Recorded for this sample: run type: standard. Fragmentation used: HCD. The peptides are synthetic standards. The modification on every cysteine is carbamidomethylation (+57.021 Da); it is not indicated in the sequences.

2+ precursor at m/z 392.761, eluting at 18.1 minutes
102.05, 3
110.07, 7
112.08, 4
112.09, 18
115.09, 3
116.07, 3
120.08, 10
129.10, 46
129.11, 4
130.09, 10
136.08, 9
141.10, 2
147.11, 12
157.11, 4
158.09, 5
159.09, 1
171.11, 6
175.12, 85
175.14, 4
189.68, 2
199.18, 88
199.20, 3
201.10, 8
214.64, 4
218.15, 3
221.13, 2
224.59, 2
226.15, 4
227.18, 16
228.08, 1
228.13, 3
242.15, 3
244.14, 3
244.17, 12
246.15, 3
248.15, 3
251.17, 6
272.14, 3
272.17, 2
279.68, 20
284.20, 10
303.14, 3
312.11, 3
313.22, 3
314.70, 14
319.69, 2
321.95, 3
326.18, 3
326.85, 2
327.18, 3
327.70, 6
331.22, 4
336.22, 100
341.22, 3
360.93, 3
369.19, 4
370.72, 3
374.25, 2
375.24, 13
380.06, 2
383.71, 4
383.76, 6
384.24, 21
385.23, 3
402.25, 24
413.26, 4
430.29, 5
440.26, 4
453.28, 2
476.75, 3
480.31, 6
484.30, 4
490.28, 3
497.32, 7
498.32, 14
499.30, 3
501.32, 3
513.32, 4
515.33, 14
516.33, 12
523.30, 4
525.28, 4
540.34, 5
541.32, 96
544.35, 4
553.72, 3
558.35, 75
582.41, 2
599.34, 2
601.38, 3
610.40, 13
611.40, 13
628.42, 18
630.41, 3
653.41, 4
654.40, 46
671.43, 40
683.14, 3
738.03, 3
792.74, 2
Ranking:
1) ILGAVRR: 99%
Chemical formula: C34H65N13O8
Theoretical neutral mass: 783.5079 Da
Intensity explained: 63%
Residues whose order the peaks leave open: none
Peak labels:
ion	m/z
R-NH3 immonium	112.09
R immonium	129.11
y1-H2O	157.11
y1-NH3	158.09
internal-LG	171.11
y1	175.12
a2	199.18
b2	227.18
internal-GAV	228.13
internal-LGA	242.15
y4++	251.17
y5++	279.68
b3	284.20
y6-NH3++	327.70
y2	331.22
y6++	336.22
internal-LGAV	341.22
prec-H2O++	383.76
internal-GAVR	384.24
y3-NH3	413.26
y3	430.29
y4-NH3	484.30
y4	501.32
y5-NH3	541.32
y5	558.35
a6	582.41
b6	610.40
y6-NH3	654.40
y6	671.43